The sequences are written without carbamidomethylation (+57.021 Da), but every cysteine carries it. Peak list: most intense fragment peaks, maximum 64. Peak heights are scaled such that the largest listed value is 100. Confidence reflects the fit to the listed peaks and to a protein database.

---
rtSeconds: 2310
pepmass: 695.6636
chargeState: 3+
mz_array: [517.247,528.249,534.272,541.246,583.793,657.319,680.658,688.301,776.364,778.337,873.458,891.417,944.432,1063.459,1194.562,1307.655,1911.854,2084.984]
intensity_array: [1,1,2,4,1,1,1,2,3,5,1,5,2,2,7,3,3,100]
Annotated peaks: 2084.984 is precursor, 1194.562 is b10, 891.417 is y7, 778.337 is y6, 541.246 is b9++, 1307.655 is b11, 776.364 is b13++, 688.301 is b6, 944.432 is b8, 1063.459 is b9-H2O, 534.272 is y4, 517.247 is y4-NH3, 657.319 is y16+++
Suggested sequence: DFGRPDQQHLIEDMLDR 90%
Chemical formula: C88H137N27O30S
Theoretical neutral mass: 2083.9745 Da
Source protein: Acyl-CoA dehydrogenase (CCNA_03567, A0A0H3CCJ4)
Position in protein: 131-147
Species: Caulobacter vibrioides
Order taken from the database: F2-D6, E12-D13, M14-R17

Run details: The sample analysed here came from Caulobacter vibrioides NA1000. Conditions of this sample: strain: NA1000; material: whole cells. Proteolytic enzyme: trypsin. Mass spectrometer used: timsTOF Pro.